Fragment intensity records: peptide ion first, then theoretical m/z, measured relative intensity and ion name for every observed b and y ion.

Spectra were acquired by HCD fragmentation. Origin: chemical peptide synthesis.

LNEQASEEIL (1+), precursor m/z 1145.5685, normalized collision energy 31
556.273[100] b5
901.390[84] b8
485.235[77] b4
228.134[74] b2
357.177[74] b3
772.347[37] b7
643.305[21] b6

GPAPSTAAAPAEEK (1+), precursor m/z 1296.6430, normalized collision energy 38
573.288[100] y5
226.119[31] b3
644.325[27] y6
410.203[24] b5
276.155[22] y2
476.235[19] y4
405.198[18] y3
155.081[16] b2
323.171[15] b4
582.288[9] b7
715.362[8] y7
147.113[7] y1
511.251[6] b6
653.325[6] b8

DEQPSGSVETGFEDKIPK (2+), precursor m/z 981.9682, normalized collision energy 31
795.904[100] y15 2+
244.166[97] y2
245.077[31] b2
373.135[24] b3
1590.801[22] y15
1163.594[20] y10
1034.552[16] y9
933.504[12] y8
485.345[11] y4
1262.663[9] y11
357.250[8] y3
1406.716[7] y13
147.113[6] y1
1349.695[6] y12
600.372[5] y5
703.862[5] y13 2+
747.378[5] y14 2+
1493.748[5] y14
701.274[4] b7
729.414[4] y6
876.483[4] y7
924.455[4] y17 2+
1719.771[4] b16
614.242[3] b6
800.342[3] b8
859.933[3] y16 2+
470.188[2] b4

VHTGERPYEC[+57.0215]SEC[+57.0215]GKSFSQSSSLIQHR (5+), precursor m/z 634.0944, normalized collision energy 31
553.320[100] y4
440.236[90] y3
237.135[88] b2
753.437[52] y6
666.405[38] y5
312.178[27] y2
840.469[23] y7
175.119[22] y1
277.164[20] y4 2+
927.501[20] y8
377.222[14] y6 2+
704.635[14] b18 3+
420.738[13] y7 2+
338.182[11] b3
688.849[11] y12 2+
723.309[11] b12 2+
333.706[10] y5 2+
615.272[10] b10 2+
464.254[9] y8 2+
831.835[7] b14 2+
571.799[6] y10 2+
861.423[6] y15 2+
776.332[5] b20 3+
803.325[5] b13 2+
939.399[5] b16 2+
645.333[4] y11 2+
658.788[4] b11 2+
675.625[4] b17 3+
747.321[4] b19 3+
781.408[4] y14 2+
895.883[4] b15 2+
699.986[3] y18 3+
574.618[2] y15 3+
626.602[2] b16 3+
680.347[2] b6
156.593[1] y2 2+
535.257[1] b9 2+

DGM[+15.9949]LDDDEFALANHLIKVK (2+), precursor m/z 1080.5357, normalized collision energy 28
374.276[100] y3
922.583[91] y8
1106.704[85] y10
320.091[83] b3
1035.667[82] y9
1023.022[81] y18 2+
1007.483[76] b18 2+
1253.773[67] y11
806.938[62] y14 2+
487.360[53] y4
851.546[51] y7
907.299[41] b8
246.181[40] y2
600.444[39] y5
663.229[37] b6
548.202[36] b5
1382.815[36] y12
737.503[30] y6
994.512[30] y17 2+
864.452[27] y15 2+
1497.842[18] y13
778.256[17] b7
1125.404[16] b10
920.994[15] y16 2+
433.175[12] b4
749.425[12] y13 2+
147.113[11] y1
1786.795[11] b16

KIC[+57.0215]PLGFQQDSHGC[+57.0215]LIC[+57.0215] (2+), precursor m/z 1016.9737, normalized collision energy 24
927.953[100] b16 2+
871.411[39] b15 2+
896.384[19] y15 2+
814.869[13] b14 2+
402.217[11] b3
846.360[9] y7
1631.730[9] y14
1187.588[7] b10
1411.679[7] b12
1421.594[7] y12
179.048[6] y1
612.354[4] b5
622.269[4] y5
734.854[4] b13 2+
759.328[4] y6
952.926[4] y16 2+
1217.504[4] y10
1364.572[4] y11
292.133[2] y2

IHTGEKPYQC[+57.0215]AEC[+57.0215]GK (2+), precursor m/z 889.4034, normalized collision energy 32
1112.450[100] y9
251.150[94] b2
832.861[61] y14 2+
1527.657[58] y13
764.332[51] y13 2+
364.165[38] y3
1426.609[38] y12
1240.545[17] y10
493.208[16] y4
352.198[15] b3
538.262[14] b5
1414.642[11] b12
724.275[10] y6
147.113[9] y1

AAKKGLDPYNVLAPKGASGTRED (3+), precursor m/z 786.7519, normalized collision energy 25
837.926[100] y16 2+
980.492[90] y19 2+
509.252[64] y10 2+
1017.496[64] y10
1044.540[46] y20 2+
684.404[41] b7
671.380[38] b13 2+
895.439[26] y17 2+
399.271[23] b4
792.348[21] y8
1088.533[21] y11
579.319[18] b11 2+
529.785[15] b10 2+
544.770[15] y11 2+
635.861[15] b12 2+
1341.753[13] b13
271.176[10] b3
569.377[10] b6
951.981[10] y18 2+
1201.617[10] y12
200.139[8] b4 2+
601.312[8] y12 2+
456.293[5] b5
664.290[5] y6
707.868[5] y14 2+
920.443[5] y9
1270.715[5] b12
650.846[3] y13 2+
783.954[3] b15 2+
812.464[3] b16 2+
1058.563[3] b10
1157.631[3] b11

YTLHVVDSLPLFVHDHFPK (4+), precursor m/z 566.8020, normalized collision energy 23
618.830[100] y10 2+
412.889[24] y10 3+
619.843[18] b11 2+
915.457[18] b8
667.363[13] y17 3+
701.046[13] y18 3+
776.401[12] y13 2+
458.232[6] b8 2+
718.888[6] y12 2+
265.118[4] b2
513.761[4] y8 2+
514.774[4] b9 2+
515.261[4] b4
570.303[4] y9 2+
629.669[4] y16 3+
825.936[4] y14 2+
244.166[3] y2
307.668[3] b5 2+
414.716[3] b7 2+
614.330[3] b5
675.372[3] y11 2+
713.398[3] b6
828.425[3] b7
1028.541[3] b9

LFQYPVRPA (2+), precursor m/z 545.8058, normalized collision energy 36
539.330[100] y5
702.393[61] y6
830.452[45] y7
261.160[14] b2
270.169[13] y5 2+
389.218[10] b3
977.520[8] y8
187.108[7] y2
343.209[6] y3
442.277[6] y4